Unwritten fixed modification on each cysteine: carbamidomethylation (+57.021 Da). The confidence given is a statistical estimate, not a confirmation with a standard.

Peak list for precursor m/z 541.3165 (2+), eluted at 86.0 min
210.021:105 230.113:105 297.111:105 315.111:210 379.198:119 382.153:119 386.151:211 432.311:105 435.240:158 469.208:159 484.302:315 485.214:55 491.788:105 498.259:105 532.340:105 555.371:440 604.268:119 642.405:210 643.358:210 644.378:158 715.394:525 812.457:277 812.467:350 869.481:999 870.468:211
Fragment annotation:
- 555.37: y5+
- 812.46: y7+
- 869.48: y8+
- 435.24: y8++
- 491.79: y9++
Likeliest peptide: VLGPCAVIPR (99%)
Mods: only the fixed ones; Elemental formula: C48H84N14O12S; Monoisotopic mass: 1080.6114 Da; Explained intensity: 35%; Backbone bonds with an ion: 4 of 9; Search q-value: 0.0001; Species: Xenopus laevis; Measured neutral mass: 1080.618 Da

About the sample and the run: The material is from Xenopus laevis. The sample: material: chromatin immunoprecipitate from sperm nuclei replicated in egg extract; extract: formaldehyde cross-linked chromatin immunoprecipitation, in-gel tryptic digest. Digestion enzyme: trypsin. The instrument was TripleTOF 4600.